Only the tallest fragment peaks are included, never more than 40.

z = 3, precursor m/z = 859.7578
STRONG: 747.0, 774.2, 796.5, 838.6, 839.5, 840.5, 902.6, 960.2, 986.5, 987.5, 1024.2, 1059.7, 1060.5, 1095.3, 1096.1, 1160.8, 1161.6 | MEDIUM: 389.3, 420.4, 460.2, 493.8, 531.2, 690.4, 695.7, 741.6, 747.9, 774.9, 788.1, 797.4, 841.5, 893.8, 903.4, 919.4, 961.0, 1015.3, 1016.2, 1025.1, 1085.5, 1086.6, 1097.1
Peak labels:
839.5  y7
420.4  y7++
986.5  y8 +F
493.8  y8++
1085.5  y9 +V
838.6  y14++
902.6  y15++ +Q
960.2  y16++ +D
1024.2  y17++ +Q
1059.7  y18++ +A
1095.3  y19++ +A
1160.8  y20++ +M
389.3  b3 +AWM
460.2  b4 +A
531.2  b5 +A
690.4  b12++
747.0  b13++ +L
796.5  b14++ +V
774.2  b7 or y20+++
840.5  y7 isotope
987.5  y8 isotope
Peptide call: AWMAAQDQPHENLVFPEEVLPR
Chance of being right: 99%
Alternative assignments: none found
Formula: C116H173N31O34S | Calculated mass: 2576.2482 Da | Precursor mass error: +1.3 ppm | Share of listed intensity explained: 73% | Order not fixed by the main ion series: A1-W2, P9-N12, P16-R22

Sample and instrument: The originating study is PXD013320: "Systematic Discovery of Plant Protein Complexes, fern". The sample is from Ceratopteris richardii. The sample: run type: fraction series; material: frond extract; extract: native extract, size exclusion chromatography. The digesting enzyme was trypsin. Measured on Orbitrap Fusion. The fragment scans are low resolution (about ±0.5 m/z).